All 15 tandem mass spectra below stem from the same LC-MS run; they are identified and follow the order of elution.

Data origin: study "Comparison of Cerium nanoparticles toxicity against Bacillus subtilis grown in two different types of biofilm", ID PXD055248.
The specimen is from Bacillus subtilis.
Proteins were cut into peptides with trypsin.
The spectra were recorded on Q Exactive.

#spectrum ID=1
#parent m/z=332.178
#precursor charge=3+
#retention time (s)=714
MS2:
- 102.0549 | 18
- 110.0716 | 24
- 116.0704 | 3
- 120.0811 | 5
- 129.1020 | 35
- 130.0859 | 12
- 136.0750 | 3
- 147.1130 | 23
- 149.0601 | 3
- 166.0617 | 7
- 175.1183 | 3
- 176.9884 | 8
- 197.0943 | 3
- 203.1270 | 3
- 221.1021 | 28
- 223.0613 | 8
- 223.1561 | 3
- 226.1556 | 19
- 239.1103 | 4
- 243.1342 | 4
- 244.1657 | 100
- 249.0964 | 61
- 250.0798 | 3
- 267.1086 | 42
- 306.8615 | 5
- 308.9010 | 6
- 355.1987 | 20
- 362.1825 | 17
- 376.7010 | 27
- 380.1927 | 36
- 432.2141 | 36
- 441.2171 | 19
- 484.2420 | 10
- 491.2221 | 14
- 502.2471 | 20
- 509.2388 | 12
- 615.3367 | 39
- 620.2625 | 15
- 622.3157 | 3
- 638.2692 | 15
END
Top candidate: IEHIEEPK, probability 99%
Interpreted peaks: 147.1130 -> y(1), 244.1657 -> y(2), 502.2471 -> y(4), 615.3367 -> y(5), 376.7010 -> y(6)++, 243.1342 -> b(2), 380.1927 -> b(3), 622.3157 -> b(5), 129.1020 -> y(1)-H2O, 130.0859 -> y(1)-NH3, 226.1556 -> y(2)-H2O, 355.1987 -> y(3)-H2O, 484.2420 -> y(4)-H2O, 432.2141 -> y(7)-H2O++, 362.1825 -> b(3)-H2O, 249.0964 -> EH-H2O internal, 267.1086 -> EH internal, 509.2388 -> EHIE internal, 102.0549 -> imm(E), 110.0716 -> imm(H)

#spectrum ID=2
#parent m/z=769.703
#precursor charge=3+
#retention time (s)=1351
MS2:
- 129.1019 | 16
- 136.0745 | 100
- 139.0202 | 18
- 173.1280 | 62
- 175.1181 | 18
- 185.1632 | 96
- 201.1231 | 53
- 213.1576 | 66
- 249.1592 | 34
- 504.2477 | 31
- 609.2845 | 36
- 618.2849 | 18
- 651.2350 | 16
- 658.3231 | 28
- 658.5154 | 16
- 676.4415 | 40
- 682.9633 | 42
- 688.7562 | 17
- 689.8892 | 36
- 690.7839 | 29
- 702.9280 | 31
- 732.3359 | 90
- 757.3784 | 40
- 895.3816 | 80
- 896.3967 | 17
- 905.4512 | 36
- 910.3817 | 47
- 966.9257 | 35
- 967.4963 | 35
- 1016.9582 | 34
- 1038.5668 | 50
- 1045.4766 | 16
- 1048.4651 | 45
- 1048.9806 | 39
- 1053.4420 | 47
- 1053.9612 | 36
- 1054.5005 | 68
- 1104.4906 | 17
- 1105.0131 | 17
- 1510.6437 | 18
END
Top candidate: VTADDRVPLATDGTYNNTNNR, probability 90%
Interpreted peaks: 175.1181 -> y(1), 504.2477 -> y(4), 618.2849 -> y(5), 732.3359 -> y(6), 201.1231 -> b(2), 658.3231 -> b(6), 757.3784 -> b(7), 1038.5668 -> b(10), 1045.4766 -> y(19)-NH3++, 173.1280 -> a(2), 136.0745 -> imm(Y)

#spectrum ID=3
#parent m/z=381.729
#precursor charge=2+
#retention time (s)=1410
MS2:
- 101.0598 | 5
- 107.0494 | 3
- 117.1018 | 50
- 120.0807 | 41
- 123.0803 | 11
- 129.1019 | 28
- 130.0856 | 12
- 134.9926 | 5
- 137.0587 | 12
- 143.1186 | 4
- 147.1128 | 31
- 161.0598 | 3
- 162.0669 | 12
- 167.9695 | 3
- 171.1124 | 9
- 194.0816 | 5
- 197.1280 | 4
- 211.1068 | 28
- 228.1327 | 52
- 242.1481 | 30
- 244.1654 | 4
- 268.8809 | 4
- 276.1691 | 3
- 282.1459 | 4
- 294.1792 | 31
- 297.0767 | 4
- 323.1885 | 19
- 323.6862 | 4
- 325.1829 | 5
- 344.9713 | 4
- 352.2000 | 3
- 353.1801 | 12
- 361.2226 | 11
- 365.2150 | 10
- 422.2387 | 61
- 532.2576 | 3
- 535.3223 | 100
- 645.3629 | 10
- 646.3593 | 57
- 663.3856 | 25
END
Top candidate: VQIGAFK, probability 99%
Interpreted peaks: 147.1128 -> y(1), 294.1792 -> y(2), 365.2150 -> y(3), 422.2387 -> y(4), 535.3223 -> y(5), 663.3856 -> y(6), 228.1327 -> b(2), 129.1019 -> y(1)-H2O, 130.0856 -> y(1)-NH3, 276.1691 -> y(2)-H2O, 646.3593 -> y(6)-NH3, 323.6862 -> y(6)-NH3++, 211.1068 -> b(2)-NH3, 143.1186 -> IG-CO internal, 171.1124 -> IG internal, 242.1481 -> QI internal, 120.0807 -> imm(F)

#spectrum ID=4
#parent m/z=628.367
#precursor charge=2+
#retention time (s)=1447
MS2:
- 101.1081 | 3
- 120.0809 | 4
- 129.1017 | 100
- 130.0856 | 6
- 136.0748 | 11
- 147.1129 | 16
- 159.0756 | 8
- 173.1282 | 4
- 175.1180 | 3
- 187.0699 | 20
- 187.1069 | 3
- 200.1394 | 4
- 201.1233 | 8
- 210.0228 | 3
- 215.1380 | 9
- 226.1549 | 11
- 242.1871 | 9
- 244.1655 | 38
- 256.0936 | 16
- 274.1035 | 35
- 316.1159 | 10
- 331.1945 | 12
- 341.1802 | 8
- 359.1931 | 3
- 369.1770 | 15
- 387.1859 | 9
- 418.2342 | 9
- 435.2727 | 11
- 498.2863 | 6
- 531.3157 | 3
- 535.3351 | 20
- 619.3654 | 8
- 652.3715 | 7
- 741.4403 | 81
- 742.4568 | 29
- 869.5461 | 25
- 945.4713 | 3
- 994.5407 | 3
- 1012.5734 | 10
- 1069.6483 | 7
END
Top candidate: GESLKPLISSPK, probability 99%
Interpreted peaks: 147.1129 -> y(1), 244.1655 -> y(2), 331.1945 -> y(3), 418.2342 -> y(4), 531.3157 -> y(5), 741.4403 -> y(7), 869.5461 -> y(8), 435.2727 -> y(8)++, 1069.6483 -> y(10), 535.3351 -> y(10)++, 187.0699 -> b(2), 274.1035 -> b(3), 387.1859 -> b(4), 1012.5734 -> b(10), 129.1017 -> y(1)-H2O, 130.0856 -> y(1)-NH3, 226.1549 -> y(2)-H2O, 256.0936 -> b(3)-H2O, 369.1770 -> b(4)-H2O, 994.5407 -> b(10)-H2O, 159.0756 -> a(2), 359.1931 -> a(4), 619.3654 -> p-H2O++, 173.1282 -> SL-CO internal, 201.1233 -> SL internal, 242.1871 -> LK internal, 101.1081 -> imm(K)

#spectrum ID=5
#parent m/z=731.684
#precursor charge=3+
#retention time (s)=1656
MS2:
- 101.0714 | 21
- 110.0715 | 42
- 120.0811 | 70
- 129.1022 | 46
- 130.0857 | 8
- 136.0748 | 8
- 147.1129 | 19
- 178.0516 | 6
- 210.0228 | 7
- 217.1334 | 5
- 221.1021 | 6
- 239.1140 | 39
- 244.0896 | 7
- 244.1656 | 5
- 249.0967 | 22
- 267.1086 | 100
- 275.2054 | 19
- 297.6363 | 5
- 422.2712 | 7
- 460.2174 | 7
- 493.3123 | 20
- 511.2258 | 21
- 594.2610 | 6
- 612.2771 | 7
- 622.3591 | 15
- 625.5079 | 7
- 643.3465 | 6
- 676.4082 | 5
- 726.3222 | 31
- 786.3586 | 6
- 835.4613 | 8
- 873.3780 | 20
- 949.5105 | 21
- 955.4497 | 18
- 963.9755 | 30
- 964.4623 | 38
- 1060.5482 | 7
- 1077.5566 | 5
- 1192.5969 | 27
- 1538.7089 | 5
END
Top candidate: HEPFTNFQDQNNVEAFKK, probability 99%
Interpreted peaks: 147.1129 -> y(1), 275.2054 -> y(2), 422.2712 -> y(3), 493.3123 -> y(4), 622.3591 -> y(5), 835.4613 -> y(7), 949.5105 -> y(8), 1077.5566 -> y(9), 1192.5969 -> y(10), 963.9755 -> y(16)++, 267.1086 -> b(2), 511.2258 -> b(4), 612.2771 -> b(5), 726.3222 -> b(6), 873.3780 -> b(7), 786.3586 -> b(13)++, 129.1022 -> y(1)-H2O, 130.0857 -> y(1)-NH3, 1060.5482 -> y(9)-NH3, 955.4497 -> y(16)-NH3++, 249.0967 -> b(2)-H2O, 594.2610 -> b(5)-H2O, 297.6363 -> b(5)-H2O++, 239.1140 -> a(2), 460.2174 -> PFTN internal, 101.0714 -> imm(Q), 110.0715 -> imm(H), 120.0811 -> imm(F)

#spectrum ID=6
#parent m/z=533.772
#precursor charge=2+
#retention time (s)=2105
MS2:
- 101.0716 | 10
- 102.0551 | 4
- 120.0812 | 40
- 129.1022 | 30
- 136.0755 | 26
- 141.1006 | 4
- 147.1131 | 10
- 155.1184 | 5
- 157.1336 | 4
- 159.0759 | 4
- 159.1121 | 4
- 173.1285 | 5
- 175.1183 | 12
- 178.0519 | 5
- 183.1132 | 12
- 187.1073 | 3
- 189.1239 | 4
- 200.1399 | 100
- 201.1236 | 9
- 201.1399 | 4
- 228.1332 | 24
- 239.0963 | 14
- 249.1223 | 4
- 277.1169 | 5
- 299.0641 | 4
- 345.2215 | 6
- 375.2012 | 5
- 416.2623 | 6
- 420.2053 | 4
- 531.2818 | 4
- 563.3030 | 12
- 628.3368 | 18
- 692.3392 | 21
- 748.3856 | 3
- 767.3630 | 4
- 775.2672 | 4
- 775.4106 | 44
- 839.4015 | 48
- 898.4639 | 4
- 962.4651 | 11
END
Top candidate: NLFEM(+15.99)AGLR, probability 99%
Interpreted peaks: 175.1183 -> y(1), 345.2215 -> y(3), 416.2623 -> y(4), 563.3030 -> y(5), 692.3392 -> y(6), 839.4015 -> y(7), 420.2053 -> y(7)++, 228.1332 -> b(2), 375.2012 -> b(3), 628.3368 -> y(6)-CH4SO, 775.4106 -> y(7)-CH4SO, 200.1399 -> a(2), 249.1223 -> FE-CO internal, 277.1169 -> FE internal, 102.0551 -> imm(E), 120.0812 -> imm(F)

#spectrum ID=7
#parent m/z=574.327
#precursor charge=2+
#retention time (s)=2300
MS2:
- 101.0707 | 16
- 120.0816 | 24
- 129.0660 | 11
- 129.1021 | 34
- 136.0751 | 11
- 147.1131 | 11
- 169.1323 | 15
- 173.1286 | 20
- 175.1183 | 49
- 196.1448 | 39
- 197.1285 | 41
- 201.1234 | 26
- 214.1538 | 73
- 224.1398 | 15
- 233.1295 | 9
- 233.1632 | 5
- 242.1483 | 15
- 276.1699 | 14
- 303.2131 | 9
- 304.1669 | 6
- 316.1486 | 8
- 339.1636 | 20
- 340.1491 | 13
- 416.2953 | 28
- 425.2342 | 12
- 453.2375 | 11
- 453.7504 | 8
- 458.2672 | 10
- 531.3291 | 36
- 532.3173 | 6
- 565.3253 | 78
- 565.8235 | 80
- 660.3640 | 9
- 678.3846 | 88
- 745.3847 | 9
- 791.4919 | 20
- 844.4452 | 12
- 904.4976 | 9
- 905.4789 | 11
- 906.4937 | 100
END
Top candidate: QIDIFDIKR, probability 99%
Interpreted peaks: 175.1183 -> y(1), 303.2131 -> y(2), 416.2953 -> y(3), 531.3291 -> y(4), 678.3846 -> y(5), 791.4919 -> y(6), 906.4937 -> y(7), 453.7504 -> y(7)++, 242.1483 -> b(2), 224.1398 -> b(2)-H2O, 339.1636 -> b(3)-H2O, 340.1491 -> b(3)-NH3, 453.2375 -> b(4)-NH3, 101.0707 -> a(1), 214.1538 -> a(2), 565.3253 -> p-H2O++, 565.8235 -> p-NH3++, 120.0816 -> imm(F)

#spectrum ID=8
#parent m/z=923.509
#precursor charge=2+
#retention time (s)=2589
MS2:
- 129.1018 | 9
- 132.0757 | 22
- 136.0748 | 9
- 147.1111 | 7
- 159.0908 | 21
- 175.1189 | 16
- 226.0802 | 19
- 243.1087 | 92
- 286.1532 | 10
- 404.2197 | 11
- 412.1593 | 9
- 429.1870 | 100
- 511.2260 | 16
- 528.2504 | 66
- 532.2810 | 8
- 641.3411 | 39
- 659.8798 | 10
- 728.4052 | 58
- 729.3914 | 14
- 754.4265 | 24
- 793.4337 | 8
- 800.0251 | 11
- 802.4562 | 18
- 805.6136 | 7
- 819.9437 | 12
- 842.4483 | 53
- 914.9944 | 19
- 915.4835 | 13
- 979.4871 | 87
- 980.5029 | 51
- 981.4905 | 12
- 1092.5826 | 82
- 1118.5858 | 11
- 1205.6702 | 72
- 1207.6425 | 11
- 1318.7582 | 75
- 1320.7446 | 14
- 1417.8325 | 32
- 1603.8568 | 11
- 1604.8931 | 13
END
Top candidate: NQWVIIIHNPVQTQR, probability 99%
Interpreted peaks: 175.1189 -> y(1), 404.2197 -> y(3), 532.2810 -> y(4), 728.4052 -> y(6), 842.4483 -> y(7), 1092.5826 -> y(9), 1205.6702 -> y(10), 1318.7582 -> y(11), 659.8798 -> y(11)++, 1417.8325 -> y(12), 802.4562 -> y(13)++, 243.1087 -> b(2), 429.1870 -> b(3), 528.2504 -> b(4), 641.3411 -> b(5), 754.4265 -> b(6), 286.1532 -> y(2)-NH3, 226.0802 -> b(2)-NH3, 412.1593 -> b(3)-NH3, 511.2260 -> b(4)-NH3, 914.9944 -> p-NH3++, 159.0908 -> imm(W)

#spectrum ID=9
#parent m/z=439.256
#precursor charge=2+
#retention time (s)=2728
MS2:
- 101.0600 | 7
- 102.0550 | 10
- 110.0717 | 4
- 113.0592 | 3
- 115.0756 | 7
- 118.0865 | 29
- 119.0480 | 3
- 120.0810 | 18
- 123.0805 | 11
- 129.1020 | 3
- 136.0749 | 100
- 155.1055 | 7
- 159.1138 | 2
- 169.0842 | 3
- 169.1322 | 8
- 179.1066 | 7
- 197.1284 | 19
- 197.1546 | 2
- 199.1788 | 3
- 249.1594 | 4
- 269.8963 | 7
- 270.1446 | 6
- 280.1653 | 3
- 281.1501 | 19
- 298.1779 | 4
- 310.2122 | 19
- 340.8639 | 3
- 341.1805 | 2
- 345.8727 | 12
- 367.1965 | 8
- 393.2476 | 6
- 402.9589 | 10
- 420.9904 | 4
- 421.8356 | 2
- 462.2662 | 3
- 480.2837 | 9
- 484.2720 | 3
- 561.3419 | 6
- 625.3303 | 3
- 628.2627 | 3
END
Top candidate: VSTPVLYV, probability 90%
Interpreted peaks: 118.0865 -> y(1), 281.1501 -> y(2), 484.2720 -> b(5), 270.1446 -> b(3)-H2O, 367.1965 -> b(4)-H2O, 159.1138 -> a(2), 169.1322 -> PV-CO internal, 197.1284 -> PV internal, 280.1653 -> TPV-H2O internal, 298.1779 -> TPV internal, 310.2122 -> PVL internal, 136.0749 -> imm(Y)

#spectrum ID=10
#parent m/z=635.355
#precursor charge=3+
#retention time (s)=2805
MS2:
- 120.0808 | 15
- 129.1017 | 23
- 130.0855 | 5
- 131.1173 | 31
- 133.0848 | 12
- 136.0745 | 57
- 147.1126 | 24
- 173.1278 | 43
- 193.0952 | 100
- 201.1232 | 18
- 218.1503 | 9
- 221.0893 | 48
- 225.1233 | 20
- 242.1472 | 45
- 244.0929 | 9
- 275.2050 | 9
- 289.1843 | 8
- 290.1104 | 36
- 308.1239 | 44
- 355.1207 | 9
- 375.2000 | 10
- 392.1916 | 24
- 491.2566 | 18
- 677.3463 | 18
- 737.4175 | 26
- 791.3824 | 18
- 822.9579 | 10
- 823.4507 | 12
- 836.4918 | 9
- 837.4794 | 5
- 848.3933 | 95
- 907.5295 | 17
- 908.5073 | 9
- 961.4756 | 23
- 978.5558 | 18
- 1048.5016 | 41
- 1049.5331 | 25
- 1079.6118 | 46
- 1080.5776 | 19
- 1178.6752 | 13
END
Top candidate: LQQAGDLVTAAVYEAVKK, probability 99%
Interpreted peaks: 147.1126 -> y(1), 275.2050 -> y(2), 737.4175 -> y(6), 836.4918 -> y(7), 907.5295 -> y(8), 978.5558 -> y(9), 1079.6118 -> y(10), 1178.6752 -> y(11), 242.1472 -> b(2), 129.1017 -> y(1)-H2O, 130.0855 -> y(1)-NH3, 822.9579 -> y(16)-H2O++, 823.4507 -> y(16)-NH3++, 225.1233 -> b(2)-NH3, 244.0929 -> AGD internal, 136.0745 -> imm(Y)

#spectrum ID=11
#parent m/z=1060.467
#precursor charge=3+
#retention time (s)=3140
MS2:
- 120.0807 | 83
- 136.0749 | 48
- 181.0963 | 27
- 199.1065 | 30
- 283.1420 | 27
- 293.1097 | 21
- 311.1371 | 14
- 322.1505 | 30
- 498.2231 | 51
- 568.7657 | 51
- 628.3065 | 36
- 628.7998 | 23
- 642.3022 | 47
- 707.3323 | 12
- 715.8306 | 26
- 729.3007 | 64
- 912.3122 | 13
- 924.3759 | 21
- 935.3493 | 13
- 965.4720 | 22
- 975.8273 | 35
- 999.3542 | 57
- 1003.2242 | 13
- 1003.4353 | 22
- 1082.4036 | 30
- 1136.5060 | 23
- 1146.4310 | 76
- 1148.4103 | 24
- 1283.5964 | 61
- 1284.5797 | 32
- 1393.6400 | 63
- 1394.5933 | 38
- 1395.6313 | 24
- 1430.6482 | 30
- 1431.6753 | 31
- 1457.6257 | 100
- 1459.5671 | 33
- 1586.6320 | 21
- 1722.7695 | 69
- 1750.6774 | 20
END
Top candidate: RPEDPELQNGFFYEPTIFSNC(+57.02)NSDM(+15.99)R, probability 90%
Interpreted peaks: 322.1505 -> y(2), 912.3122 -> y(7), 999.3542 -> y(8), 1146.4310 -> y(9), 1457.6257 -> y(12), 729.3007 -> y(12)++, 1586.6320 -> y(13), 498.2231 -> b(4), 965.4720 -> b(8), 1136.5060 -> b(10), 568.7657 -> b(10)++, 1283.5964 -> b(11), 642.3022 -> b(11)++, 1430.6482 -> b(12), 715.8306 -> b(12)++, 1722.7695 -> b(14), 707.3323 -> b(12)-NH3++, 181.0963 -> PT-H2O internal, 199.1065 -> PT internal, 283.1420 -> FY-CO internal, 293.1097 -> YE internal, 311.1371 -> FY internal, 120.0807 -> imm(F), 136.0749 -> imm(Y)

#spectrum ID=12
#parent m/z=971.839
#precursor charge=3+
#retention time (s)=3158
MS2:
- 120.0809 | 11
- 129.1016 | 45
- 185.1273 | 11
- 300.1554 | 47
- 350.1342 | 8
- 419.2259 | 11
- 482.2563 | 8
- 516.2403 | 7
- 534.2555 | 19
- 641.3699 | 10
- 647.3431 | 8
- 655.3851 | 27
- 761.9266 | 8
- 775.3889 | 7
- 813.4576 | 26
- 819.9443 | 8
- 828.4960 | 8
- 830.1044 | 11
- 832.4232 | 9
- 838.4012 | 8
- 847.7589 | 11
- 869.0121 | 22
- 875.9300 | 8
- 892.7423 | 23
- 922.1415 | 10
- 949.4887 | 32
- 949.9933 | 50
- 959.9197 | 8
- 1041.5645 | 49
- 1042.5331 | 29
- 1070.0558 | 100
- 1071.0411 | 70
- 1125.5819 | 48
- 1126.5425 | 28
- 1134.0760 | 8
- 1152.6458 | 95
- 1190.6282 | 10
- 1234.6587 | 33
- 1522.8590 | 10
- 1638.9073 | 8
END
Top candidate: LADFSLQGPSPYDEIKPEISAPGVNIR, probability 90%
Interpreted peaks: 655.3851 -> y(6), 813.4576 -> y(8), 1152.6458 -> y(11), 1522.8590 -> y(14), 761.9266 -> y(14)++, 949.4887 -> y(17)++, 1041.5645 -> y(19)++, 1070.0558 -> y(20)++, 1134.0760 -> y(21)++, 1190.6282 -> y(22)++, 185.1273 -> b(2), 300.1554 -> b(3), 534.2555 -> b(5), 647.3431 -> b(6), 775.3889 -> b(7), 832.4232 -> b(8), 1125.5819 -> y(21)-NH3++, 516.2403 -> b(5)-H2O, 1042.5331 -> b(19)-NH3++, 350.1342 -> DFS internal, 120.0809 -> imm(F), 949.9933 -> y(17)++ 13C

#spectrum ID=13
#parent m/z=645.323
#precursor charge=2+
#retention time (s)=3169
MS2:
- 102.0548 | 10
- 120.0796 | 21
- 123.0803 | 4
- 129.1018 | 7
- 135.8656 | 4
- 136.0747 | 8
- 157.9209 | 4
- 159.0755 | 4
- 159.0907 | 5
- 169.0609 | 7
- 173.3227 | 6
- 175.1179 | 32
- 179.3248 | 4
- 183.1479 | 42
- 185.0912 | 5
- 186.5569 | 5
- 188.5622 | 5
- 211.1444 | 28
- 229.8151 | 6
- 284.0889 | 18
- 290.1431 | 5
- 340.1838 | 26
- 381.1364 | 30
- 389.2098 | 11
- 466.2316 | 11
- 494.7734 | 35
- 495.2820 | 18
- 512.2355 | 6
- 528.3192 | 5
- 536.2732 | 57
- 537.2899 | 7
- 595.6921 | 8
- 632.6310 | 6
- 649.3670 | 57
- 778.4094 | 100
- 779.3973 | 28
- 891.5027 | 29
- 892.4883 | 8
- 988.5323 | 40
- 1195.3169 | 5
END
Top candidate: EGDPLEIFVDR, probability 99%
Interpreted peaks: 175.1179 -> y(1), 290.1431 -> y(2), 389.2098 -> y(3), 536.2732 -> y(4), 649.3670 -> y(5), 778.4094 -> y(6), 891.5027 -> y(7), 988.5323 -> y(8), 494.7734 -> y(8)++, 512.2355 -> b(5), 169.0609 -> b(2)-H2O, 284.0889 -> b(3)-H2O, 381.1364 -> b(4)-H2O, 102.0548 -> a(1), 159.0755 -> a(2), 183.1479 -> PL-CO internal, 211.1444 -> PL internal, 340.1838 -> PLE internal, 120.0796 -> imm(F)

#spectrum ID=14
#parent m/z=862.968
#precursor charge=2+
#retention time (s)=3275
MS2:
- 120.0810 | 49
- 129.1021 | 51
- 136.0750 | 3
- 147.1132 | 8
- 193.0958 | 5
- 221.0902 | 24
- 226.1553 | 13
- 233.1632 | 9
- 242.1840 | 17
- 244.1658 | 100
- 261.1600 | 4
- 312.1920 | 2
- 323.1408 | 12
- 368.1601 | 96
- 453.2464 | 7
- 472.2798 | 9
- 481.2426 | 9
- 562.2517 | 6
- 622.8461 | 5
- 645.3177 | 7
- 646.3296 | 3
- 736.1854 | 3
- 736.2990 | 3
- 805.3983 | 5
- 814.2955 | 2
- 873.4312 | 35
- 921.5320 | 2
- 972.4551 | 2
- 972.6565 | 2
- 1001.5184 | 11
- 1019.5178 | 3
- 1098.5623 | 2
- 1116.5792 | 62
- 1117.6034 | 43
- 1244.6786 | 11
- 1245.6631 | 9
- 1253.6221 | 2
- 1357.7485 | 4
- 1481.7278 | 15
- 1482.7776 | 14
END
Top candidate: GYFIKPTIFADLDPK, probability 99%
Interpreted peaks: 147.1132 -> y(1), 244.1658 -> y(2), 472.2798 -> y(4), 805.3983 -> y(7), 1116.5792 -> y(10), 1244.6786 -> y(11), 622.8461 -> y(11)++, 1357.7485 -> y(12), 221.0902 -> b(2), 368.1601 -> b(3), 481.2426 -> b(4), 129.1021 -> y(1)-H2O, 226.1553 -> y(2)-H2O, 1001.5184 -> y(9)-H2O, 1098.5623 -> y(10)-H2O, 193.0958 -> a(2), 453.2464 -> a(4), 233.1632 -> FI-CO internal, 242.1840 -> IK internal, 261.1600 -> FI internal, 312.1920 -> PTI internal, 645.3177 -> PTIFAD internal, 120.0810 -> imm(F), 136.0750 -> imm(Y)

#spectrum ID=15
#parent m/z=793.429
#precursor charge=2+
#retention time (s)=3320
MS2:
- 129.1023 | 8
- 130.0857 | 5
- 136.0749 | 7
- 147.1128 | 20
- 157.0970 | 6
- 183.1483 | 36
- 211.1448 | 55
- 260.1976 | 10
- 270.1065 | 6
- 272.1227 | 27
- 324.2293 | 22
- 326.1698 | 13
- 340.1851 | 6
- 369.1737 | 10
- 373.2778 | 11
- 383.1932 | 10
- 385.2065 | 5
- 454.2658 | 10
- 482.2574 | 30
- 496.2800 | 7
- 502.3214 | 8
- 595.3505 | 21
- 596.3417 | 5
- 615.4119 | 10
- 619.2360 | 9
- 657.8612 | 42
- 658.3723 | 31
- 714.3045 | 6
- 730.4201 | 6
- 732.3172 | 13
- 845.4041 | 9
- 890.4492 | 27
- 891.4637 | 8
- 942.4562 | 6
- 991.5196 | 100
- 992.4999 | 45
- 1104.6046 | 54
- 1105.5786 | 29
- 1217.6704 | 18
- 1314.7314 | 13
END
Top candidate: VGDPLITC(+57.02)DLELIK, probability 99%
Interpreted peaks: 147.1128 -> y(1), 260.1976 -> y(2), 373.2778 -> y(3), 502.3214 -> y(4), 615.4119 -> y(5), 730.4201 -> y(6), 890.4492 -> y(7), 991.5196 -> y(8), 1104.6046 -> y(9), 1217.6704 -> y(10), 1314.7314 -> y(11), 657.8612 -> y(11)++, 157.0970 -> b(2), 272.1227 -> b(3), 369.1737 -> b(4), 482.2574 -> b(5), 595.3505 -> b(6), 130.0857 -> y(1)-NH3, 129.1023 -> a(2), 454.2658 -> a(5), 183.1483 -> PL-CO internal, 211.1448 -> PL internal, 270.1065 -> GDP internal, 324.2293 -> PLI internal, 326.1698 -> DPL internal, 383.1932 -> GDPL internal